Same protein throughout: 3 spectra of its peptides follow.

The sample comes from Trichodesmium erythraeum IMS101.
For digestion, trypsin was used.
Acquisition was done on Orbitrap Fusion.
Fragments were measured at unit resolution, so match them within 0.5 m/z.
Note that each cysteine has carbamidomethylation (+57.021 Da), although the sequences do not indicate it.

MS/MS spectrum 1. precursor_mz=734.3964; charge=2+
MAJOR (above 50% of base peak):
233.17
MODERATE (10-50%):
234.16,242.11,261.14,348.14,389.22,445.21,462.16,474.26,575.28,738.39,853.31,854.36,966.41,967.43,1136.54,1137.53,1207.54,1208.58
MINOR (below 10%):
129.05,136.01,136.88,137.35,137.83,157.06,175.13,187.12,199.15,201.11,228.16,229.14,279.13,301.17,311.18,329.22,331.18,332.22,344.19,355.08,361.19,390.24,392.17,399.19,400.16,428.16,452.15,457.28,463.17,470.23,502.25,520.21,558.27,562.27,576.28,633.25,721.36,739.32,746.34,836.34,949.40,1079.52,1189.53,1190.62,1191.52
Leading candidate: FIAGLLDYLNNSK
Chance of being right: 0.99
Fragment annotation: y3 = 348.14, y4 = 462.16, y5 = 575.28, y6 = 738.39, y7 = 853.31, y8 = 966.41, y9 = 1079.52, y10 = 1136.54, y11 = 1207.54, b2 = 261.14, b3 = 332.22, b4 = 389.22, b5 = 502.25, y1-H2O = 129.05, y3-NH3 = 331.18, y4-NH3 = 445.21, y5-NH3 = 558.27, y6-NH3 = 721.36, y7-NH3 = 836.34, y8-NH3 = 949.40, y11-H2O = 1189.53, y11-NH3 = 1190.62, a2 = 233.17, a4 = 361.19, a5 = 474.26, immonium Y = 136.01, b4 isotope = 390.24, y4 isotope = 463.17, y5 isotope = 576.28, y6 isotope = 739.32, y7 isotope = 854.36, y8 isotope = 967.43, y10 isotope = 1137.53, y11-NH3 isotope = 1191.52, y11 isotope = 1208.58

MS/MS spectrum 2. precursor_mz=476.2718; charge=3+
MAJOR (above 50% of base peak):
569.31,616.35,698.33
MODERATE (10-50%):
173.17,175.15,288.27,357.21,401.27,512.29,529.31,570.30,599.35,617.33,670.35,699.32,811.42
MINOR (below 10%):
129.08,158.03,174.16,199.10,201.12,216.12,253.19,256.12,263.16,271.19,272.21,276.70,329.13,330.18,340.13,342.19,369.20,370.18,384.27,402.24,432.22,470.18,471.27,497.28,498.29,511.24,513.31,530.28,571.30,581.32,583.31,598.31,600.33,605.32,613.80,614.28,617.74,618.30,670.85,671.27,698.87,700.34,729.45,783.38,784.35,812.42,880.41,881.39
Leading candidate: SIRPDEISQIIR
Chance of being right: 0.99
Fragment annotation: y1 = 175.15, y2 = 288.27, y3 = 401.27, y4 = 529.31, y5 = 616.35, y6 = 729.45, y10++ = 613.80, y11++ = 670.35, b2 = 201.12, b3 = 357.21, b5 = 569.31, b6 = 698.33, b7 = 811.42, y1-NH3 = 158.03, y2-NH3 = 271.19, y3-NH3 = 384.27, y4-NH3 = 512.29, y5-H2O = 598.31, y5-NH3 = 599.35, b8-H2O = 880.41, a2 = 173.17, a3 = 329.13, y3 isotope = 402.24, y4-NH3 isotope = 513.31, y4 isotope = 530.28, y5-NH3 isotope = 600.33, y5 isotope = 617.33, b7 isotope = 812.42

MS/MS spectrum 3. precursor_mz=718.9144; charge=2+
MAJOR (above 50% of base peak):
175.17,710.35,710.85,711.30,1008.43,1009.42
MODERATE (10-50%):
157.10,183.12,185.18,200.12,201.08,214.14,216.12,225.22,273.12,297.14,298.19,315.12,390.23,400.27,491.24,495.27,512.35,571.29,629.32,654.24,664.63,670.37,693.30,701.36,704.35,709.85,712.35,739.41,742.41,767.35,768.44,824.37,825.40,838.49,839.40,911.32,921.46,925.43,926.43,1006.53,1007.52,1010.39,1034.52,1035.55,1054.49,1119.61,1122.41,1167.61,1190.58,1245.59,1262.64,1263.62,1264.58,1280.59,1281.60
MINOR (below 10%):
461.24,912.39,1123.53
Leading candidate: RLLESPAPGIIDR
Chance of being right: 0.99
Fragment annotation: y1 = 175.17, y6 = 670.37, y8 = 838.49, y9 = 925.43, y10 = 1054.49, y11 = 1167.61, y12 = 1280.59, b4 = 512.35, b7 = 767.35, b9 = 921.46, b9++ = 461.24, b10 = 1034.52, b12 = 1262.64, y1-H2O = 157.10, b4-NH3 = 495.27, b12-NH3 = 1245.59, a5 = 571.29, a7 = 739.41, a10 = 1006.53, a11 = 1119.61, parent-H2O++ = 709.85, parent-NH3++ = 710.85, b7 isotope = 768.44, y8 isotope = 839.40, y9 isotope = 926.43, b10 isotope = 1035.55, b12 isotope = 1263.62, y12 isotope = 1281.60

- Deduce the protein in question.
  ATP synthase subunit alpha (atpA, Q112Z6).

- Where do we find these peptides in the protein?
  SIRPDEISQIIR (3-14), RLLESPAPGIIDR (128-140), FIAGLLDYLNNSK (457-469).

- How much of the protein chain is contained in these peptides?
  Together they cover 38 out of 505 residues (8%).